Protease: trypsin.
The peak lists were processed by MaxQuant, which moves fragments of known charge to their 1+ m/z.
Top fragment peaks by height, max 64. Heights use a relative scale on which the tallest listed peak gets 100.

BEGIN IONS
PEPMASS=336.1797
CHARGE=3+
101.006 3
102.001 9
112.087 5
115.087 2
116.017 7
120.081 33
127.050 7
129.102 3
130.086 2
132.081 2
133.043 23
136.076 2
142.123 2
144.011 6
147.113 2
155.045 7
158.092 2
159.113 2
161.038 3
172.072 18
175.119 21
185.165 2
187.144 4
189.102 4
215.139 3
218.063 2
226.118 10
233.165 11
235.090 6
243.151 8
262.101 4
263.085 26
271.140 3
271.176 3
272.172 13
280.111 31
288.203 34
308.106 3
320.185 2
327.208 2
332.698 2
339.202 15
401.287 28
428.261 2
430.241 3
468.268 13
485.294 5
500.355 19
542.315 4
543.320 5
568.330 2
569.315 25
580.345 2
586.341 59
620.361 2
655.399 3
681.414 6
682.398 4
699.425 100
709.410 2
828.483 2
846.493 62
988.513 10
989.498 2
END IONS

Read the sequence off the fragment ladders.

The uncharged mass of the precursor at m/z 336.1797 (3+) is 1005.517 Da.

y ions read from the C-terminal end; the starting point is water plus a proton (19.018):
y1 175.119: +156.101 = R
y2 272.172: +97.053 = P
y4 485.294: +213.122 = maybe G + R, or N + V; order not shown
y5 586.341: +101.047 = T
y6 699.425: +113.084 = L/I
y7 846.493: +147.068 = F
Last y ion to MH+: 160.03 = C(+57.02)

These steps get as far as C(cam)FLT<213.122>PR, leaving the gaps open. Any L could be I.

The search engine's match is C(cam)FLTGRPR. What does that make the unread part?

The gap of 213.122 is GR, calculated 213.123.
Peptide mass: 1005.518 Da (calculated).

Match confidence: 0.99
Ions assigned: 175.119 (y1+), 272.172 (y2+), 485.294 (y4+), 243.151 (y4++), 586.341 (y5+), 699.425 (y6+), 846.493 (y7+), 308.106 (b2+), 158.092 (y1-NH3+), 468.268 (y4-NH3+), 568.330 (y5-H2O+), 569.315 (y5-NH3+), 681.414 (y6-H2O+), 682.398 (y6-NH3+), 828.483 (y7-H2O+), 133.043 (a1+), 280.111 (a2+), 187.144 (int(LT-CO)), 215.139 (int(LT)), 428.261 (int(LTGR)), 112.087 (imm(R-NH3)), 120.081 (imm(F))